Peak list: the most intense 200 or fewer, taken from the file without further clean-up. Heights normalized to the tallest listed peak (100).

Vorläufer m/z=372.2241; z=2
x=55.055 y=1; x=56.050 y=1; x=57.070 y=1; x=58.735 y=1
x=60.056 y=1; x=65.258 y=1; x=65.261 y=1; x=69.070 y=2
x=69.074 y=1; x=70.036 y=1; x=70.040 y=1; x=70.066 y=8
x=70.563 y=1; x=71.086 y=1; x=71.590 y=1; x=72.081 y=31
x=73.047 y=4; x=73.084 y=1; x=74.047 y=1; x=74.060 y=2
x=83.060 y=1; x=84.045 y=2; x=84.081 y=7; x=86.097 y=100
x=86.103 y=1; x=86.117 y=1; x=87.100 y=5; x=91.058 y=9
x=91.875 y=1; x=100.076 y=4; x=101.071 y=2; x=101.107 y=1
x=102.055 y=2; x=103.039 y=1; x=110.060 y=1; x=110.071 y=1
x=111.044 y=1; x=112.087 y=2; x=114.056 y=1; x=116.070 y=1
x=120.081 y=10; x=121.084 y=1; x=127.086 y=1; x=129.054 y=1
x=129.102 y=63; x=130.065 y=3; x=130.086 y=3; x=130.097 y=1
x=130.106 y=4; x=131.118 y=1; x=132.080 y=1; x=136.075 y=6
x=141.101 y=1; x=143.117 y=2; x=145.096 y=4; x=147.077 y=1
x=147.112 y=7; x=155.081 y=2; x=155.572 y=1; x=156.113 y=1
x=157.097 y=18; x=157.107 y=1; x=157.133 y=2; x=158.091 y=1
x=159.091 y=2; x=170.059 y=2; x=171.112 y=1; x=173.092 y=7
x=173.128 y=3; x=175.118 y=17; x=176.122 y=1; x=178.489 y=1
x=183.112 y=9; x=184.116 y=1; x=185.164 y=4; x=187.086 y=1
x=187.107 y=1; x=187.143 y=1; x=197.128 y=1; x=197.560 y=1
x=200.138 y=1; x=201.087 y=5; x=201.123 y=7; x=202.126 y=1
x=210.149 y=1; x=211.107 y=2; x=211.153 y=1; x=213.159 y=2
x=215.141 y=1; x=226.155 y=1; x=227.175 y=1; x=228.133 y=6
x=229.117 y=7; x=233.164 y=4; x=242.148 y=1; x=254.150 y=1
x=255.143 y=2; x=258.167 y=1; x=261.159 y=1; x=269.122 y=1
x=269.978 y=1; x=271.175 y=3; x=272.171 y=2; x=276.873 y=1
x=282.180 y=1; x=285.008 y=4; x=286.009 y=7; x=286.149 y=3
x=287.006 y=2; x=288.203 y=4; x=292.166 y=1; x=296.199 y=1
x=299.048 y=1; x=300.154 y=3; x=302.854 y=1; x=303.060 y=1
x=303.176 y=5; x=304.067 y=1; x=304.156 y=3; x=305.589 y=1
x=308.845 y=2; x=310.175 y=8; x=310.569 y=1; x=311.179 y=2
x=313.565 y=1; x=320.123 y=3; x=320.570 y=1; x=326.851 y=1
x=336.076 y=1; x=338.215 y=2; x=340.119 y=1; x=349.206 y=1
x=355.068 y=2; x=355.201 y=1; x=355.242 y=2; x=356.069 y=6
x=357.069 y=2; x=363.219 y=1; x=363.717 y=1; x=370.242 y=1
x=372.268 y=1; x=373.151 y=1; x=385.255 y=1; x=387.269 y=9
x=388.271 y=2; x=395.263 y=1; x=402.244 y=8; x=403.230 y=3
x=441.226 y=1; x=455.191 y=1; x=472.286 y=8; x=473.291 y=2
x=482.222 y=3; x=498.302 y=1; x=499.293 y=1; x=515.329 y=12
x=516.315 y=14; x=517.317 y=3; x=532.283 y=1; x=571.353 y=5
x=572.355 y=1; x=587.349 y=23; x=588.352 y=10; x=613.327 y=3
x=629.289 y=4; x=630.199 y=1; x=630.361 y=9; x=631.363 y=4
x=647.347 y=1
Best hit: LNINAAK (prob. 55%)
Neutral mass: 742.434 Da
Marked peaks:
ion	m/z
y1	147.112
y4	403.230
y5	516.315
y6	630.361
b2	228.133
y1-H2O	129.102
y1-NH3	130.086
y2-NH3	201.123
y3-H2O	271.175
y5-NH3	499.293
y6-NH3	613.327
b2-NH3	211.107
a2	200.138
prec-H2O++	363.219
immonium K-NH3	84.081
immonium L/I	86.097
immonium K	101.107
immonium L/I M+1	87.100
y2-NH3 M+1	202.126
prec-H2O++ M+1	363.717
y5 M+1	517.317
y6 M+1	631.363

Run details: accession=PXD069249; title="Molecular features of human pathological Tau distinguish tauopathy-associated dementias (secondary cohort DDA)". The sample was prepared from Homo sapiens. Experimental condition: material: brain tissue, Brodmann area 39; extract: sarkosyl-insoluble fraction; clinical group: Pick's disease. Protein cleavage by trypsin. Setup: Q Exactive HF, HCD.